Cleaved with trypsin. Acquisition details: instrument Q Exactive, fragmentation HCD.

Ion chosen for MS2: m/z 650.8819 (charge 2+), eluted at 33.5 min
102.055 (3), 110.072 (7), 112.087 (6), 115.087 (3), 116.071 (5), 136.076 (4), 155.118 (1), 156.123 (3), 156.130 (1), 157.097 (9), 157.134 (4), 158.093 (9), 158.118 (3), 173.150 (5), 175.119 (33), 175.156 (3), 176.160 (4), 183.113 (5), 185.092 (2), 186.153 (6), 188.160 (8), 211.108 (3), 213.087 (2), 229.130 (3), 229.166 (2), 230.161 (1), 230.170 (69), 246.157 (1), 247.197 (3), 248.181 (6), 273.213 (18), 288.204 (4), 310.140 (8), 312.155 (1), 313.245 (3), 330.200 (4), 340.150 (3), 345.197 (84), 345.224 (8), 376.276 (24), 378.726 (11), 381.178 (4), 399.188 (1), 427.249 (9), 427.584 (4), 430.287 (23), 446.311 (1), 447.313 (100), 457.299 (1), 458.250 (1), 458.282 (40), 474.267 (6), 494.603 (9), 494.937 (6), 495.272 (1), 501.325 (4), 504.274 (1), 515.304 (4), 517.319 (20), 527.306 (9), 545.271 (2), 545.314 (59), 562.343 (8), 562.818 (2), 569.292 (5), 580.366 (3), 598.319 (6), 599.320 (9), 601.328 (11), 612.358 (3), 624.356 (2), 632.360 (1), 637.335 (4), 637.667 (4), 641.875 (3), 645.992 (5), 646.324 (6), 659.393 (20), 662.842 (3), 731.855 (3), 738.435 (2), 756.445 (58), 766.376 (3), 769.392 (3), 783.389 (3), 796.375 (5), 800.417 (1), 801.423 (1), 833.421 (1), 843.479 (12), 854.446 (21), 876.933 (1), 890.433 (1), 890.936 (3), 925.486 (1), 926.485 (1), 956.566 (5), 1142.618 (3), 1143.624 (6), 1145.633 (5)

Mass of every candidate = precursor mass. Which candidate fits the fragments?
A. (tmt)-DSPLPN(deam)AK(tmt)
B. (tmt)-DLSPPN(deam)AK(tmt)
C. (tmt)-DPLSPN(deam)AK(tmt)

B
Matched ions (b and y): 9 for A, 14 for B and 9 for C.

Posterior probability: 0.99
Peaks accounted for:
int SP-CO: 157.097
int SP: 185.092
int PN(deam): 213.087
intact tag: 230.170
int PPN(deam): 310.140
y4++: 330.200
b1: 345.197
y1: 376.276
y5++: 378.726
int PPN(deam)A: 381.178
a2: 430.287
y2: 447.313
b2: 458.282
a3: 517.319
b3-H2O: 527.306
b3: 545.314
y3: 562.343
b4-H2O: 624.356
prec-H2O++: 641.875
y4: 659.393
y5: 756.445
y6: 843.479
b6: 854.446
b7: 925.486
b7 isotope: 926.485
y7: 956.566